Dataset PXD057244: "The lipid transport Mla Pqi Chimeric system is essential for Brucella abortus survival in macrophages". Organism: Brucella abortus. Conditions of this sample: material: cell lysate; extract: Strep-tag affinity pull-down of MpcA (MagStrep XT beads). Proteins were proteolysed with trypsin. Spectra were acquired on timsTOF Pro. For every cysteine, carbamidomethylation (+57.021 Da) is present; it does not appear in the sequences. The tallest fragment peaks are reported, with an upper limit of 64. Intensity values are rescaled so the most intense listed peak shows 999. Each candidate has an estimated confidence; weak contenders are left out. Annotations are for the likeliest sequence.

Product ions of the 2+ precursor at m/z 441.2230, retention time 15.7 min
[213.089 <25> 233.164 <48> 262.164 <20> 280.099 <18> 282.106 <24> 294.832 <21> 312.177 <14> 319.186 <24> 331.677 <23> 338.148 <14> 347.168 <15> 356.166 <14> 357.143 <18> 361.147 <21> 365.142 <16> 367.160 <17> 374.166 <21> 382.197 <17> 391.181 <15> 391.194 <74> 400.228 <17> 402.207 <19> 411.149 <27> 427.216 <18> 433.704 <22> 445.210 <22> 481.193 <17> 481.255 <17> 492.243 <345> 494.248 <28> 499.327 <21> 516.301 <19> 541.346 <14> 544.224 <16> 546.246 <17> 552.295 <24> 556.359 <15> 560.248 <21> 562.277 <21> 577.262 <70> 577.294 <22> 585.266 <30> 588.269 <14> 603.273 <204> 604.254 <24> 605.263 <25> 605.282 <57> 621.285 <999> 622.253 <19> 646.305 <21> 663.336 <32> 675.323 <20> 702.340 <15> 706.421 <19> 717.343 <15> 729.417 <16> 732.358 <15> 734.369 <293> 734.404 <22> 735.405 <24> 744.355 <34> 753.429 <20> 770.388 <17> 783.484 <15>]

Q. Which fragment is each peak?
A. 233.164 is a2 | 374.166 is y3-NH3 | 391.194 is y3 | 492.243 is y4 | 603.273 is y5-H2O | 604.254 is y5-NH3 | 621.285 is y5 | 717.343 is y6-NH3 | 734.369 is y6

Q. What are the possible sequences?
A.
  FLETTDR [0.99]

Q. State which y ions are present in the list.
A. y3, y4, y5 and y6.

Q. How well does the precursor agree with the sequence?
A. The expected m/z is 441.2218, making the error +2.7 ppm.